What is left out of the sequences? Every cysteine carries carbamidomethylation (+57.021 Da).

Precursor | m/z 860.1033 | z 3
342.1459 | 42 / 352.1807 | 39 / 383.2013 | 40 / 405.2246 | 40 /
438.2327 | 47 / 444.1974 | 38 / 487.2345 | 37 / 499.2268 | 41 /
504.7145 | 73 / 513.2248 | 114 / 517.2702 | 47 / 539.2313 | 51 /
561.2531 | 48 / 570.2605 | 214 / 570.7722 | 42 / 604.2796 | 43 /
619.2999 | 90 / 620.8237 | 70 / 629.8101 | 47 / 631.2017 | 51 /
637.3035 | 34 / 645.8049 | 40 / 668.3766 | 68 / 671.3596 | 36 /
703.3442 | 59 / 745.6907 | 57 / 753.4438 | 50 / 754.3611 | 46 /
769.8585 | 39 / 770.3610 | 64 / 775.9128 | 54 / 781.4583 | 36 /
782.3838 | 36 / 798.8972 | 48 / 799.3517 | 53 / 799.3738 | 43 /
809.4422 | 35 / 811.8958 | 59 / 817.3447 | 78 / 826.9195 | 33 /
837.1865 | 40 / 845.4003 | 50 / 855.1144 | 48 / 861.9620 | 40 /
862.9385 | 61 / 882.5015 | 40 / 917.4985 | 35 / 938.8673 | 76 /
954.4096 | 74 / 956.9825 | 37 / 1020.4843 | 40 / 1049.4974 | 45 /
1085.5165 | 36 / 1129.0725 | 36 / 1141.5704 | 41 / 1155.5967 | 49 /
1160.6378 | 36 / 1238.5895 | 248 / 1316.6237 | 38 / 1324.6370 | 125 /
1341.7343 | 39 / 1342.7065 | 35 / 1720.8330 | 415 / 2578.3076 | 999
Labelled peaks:
668.3766,y6
781.4583,y7
882.5015,y8
1155.5967,y11
671.3596,y13²⁺
1129.0725,y22²⁺
817.3447,b8
954.4096,b9
513.2248,b10²⁺
619.2999,b12²⁺
1324.6370,b13
769.8585,b15²⁺
1020.4843,b20²⁺
799.3517,b8-H2O
703.3442,b14-H2O²⁺
770.3610,b15²⁺ iso1
Proposed sequence: FSSHESAAHAIVSVN(+0.98)GTTIEGHVVK
Reliability: 0.95
Close rivals: none found
Modified residues: deamidation on N15; Calculated monoisotopic mass: 2577.2823 Da; Share of listed intensity explained: 21%; Backbone bonds with an ion: 12 of 24; Protein's organism: Mus musculus; Neutral mass: 2577.288 Da; Residues whose order the peaks leave open: F1-S3, H4-A8, I11-V12, G16-T17, G21-K25

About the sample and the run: Species sampled: Mus musculus. Experimental condition: material: bone marrow myeloma cells; treatment: immunoprecipitation with anti-YBX1 antibody; extract: YBX1 immunoprecipitate, in-gel trypsin digest. The proteins were cleaved with trypsin. Spectra were acquired by CID fragmentation; the instrument was Q Exactive HF.